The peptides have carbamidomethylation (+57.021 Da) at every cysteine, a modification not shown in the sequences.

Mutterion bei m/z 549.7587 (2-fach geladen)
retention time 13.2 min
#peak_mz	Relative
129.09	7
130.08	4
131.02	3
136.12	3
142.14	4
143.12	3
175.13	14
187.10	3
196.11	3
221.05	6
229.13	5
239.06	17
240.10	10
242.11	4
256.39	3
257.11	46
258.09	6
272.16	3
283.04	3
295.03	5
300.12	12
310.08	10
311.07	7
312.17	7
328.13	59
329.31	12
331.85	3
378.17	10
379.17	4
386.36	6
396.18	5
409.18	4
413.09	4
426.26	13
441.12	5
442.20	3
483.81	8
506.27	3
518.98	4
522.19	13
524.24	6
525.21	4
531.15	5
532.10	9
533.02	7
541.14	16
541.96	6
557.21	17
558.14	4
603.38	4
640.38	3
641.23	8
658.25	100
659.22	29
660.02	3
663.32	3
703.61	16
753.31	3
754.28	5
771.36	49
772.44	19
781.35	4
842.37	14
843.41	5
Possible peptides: {"[+27.9949]-NNAITMNHR": "85%", "another sequence or form": "15%"}
PTMs: formylation on the N-terminus
Molecular formula: C43H71N17O15S
Monoisotopic mass: 1097.5036 Da
Precursor mass error: -0.7 ppm
Protein: Nebulin (NEB, P20929)
Residues: 2713-2721
Marked peaks: 658.25 y5, 328.13 b3, 771.36 y6, 257.11 b2, 659.22 y5 M+1, 772.44 y6 M+1, 557.21 y4, 239.06 b2-H2O, 175.13 y1, 842.37 y7, 426.26 y3, 300.12 a3, 310.08 b3-H2O, 641.23 y5-NH3, 312.17 y2, 524.24 b5-H2O, 441.12 b4, 843.41 y7 M+1, 229.13 a2, 409.18 y3-NH3, 558.14 y4 M+1, 753.31 y6-H2O, 640.38 y5-H2O

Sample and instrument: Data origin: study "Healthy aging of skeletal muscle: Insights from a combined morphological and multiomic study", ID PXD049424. The material is from Homo sapiens. Conditions of this sample: material: skeletal muscle biopsy; clinical group: healthy (no neuromuscular disorder); extract: whole tissue protein lysate, tryptic digest. Peptides were generated by digestion with trypsin. Recorded with HCD fragmentation (instrument: Orbitrap Fusion Lumos). The fragment scans are low resolution (about ±0.5 m/z).